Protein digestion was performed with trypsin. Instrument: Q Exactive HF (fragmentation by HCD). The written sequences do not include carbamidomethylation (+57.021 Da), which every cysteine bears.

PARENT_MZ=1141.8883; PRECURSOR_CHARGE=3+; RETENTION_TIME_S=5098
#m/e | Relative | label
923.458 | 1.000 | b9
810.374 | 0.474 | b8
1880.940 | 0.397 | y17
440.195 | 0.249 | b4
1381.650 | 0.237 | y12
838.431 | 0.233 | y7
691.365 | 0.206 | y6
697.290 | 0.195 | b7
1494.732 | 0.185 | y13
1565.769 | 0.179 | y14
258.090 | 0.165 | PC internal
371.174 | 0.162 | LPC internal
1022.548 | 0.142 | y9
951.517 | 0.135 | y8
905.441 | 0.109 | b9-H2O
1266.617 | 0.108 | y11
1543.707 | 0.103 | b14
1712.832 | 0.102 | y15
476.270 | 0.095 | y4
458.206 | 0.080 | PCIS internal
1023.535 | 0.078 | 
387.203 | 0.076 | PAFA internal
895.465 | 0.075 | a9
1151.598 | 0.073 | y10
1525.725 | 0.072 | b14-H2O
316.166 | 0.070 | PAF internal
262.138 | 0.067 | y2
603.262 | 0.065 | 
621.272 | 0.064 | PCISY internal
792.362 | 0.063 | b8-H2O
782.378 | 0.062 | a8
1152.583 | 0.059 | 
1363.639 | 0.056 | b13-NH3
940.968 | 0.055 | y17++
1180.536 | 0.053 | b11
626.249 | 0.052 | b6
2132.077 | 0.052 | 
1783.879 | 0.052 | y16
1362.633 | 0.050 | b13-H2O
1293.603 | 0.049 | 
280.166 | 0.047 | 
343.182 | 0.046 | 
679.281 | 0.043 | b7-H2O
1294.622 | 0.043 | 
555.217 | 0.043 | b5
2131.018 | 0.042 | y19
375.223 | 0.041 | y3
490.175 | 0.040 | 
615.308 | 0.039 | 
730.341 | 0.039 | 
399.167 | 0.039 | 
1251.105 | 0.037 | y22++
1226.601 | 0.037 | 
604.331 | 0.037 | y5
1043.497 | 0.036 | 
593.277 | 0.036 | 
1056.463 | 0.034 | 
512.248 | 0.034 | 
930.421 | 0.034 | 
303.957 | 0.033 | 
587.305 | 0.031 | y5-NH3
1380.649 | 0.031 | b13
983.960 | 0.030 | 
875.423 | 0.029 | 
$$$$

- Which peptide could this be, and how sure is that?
    SHNTDAALLPCISYPAFALDDEALFSQTLDK [0.99]

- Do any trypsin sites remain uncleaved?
  No site was missed.

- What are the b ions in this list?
  b4, b5, b6, b7, b8, b9, b11, b13 and b14.

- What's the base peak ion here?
  The ion at m/z 923.458 is b9, corresponding to the first 9 residues (SHNTDAALL), charge 1+.

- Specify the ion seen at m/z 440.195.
  The identity of the m/z 440.195 peak is b4: the first 4 residues (SHNT), charge 1+.